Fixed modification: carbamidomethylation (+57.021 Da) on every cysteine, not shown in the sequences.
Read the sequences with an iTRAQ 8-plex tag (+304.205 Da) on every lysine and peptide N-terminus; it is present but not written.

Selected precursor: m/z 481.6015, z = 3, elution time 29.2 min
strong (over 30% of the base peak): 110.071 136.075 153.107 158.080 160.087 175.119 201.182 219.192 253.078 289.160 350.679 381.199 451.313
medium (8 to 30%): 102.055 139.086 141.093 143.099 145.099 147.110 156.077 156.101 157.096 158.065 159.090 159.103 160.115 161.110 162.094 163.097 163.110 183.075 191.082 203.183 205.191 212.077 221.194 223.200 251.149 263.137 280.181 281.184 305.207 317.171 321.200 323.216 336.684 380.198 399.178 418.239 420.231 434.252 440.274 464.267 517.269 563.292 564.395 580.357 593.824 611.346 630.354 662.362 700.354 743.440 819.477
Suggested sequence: EEHLILDNR
Estimated confidence: 99%
Modifications: only the fixed ones
Elemental formula: C55[13C]7H103N18[15N]O20
Theoretical neutral mass: 1441.7832 Da
Precursor mass error: -0.4 ppm
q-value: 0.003
From protein: Spectrin alpha chain (C7M84_018870, A0A3R7LUE4)
Location: 2215-2223
Organism: Penaeus vannamei
Measured neutral mass: 1441.783 Da
Specificity: one end was not made by the enzyme
Assigned peaks:
mz,ion
102.055,E immonium
110.071,H immonium
175.119,y_1
289.160,y_2
350.679,b_3++
434.252,b_1
517.269,y_4
563.292,b_2
630.354,y_5
700.354,b_3
743.440,y_6

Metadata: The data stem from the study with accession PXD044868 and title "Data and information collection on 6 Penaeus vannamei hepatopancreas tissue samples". The sample is from Penaeus vannamei. Conditions of this sample: material: hepatopancreas; treatment: white spot syndrome virus infection; time: 12 h post infection. Peptides were generated by digestion with trypsin. What were the spectra measured on? Q Exactive HF.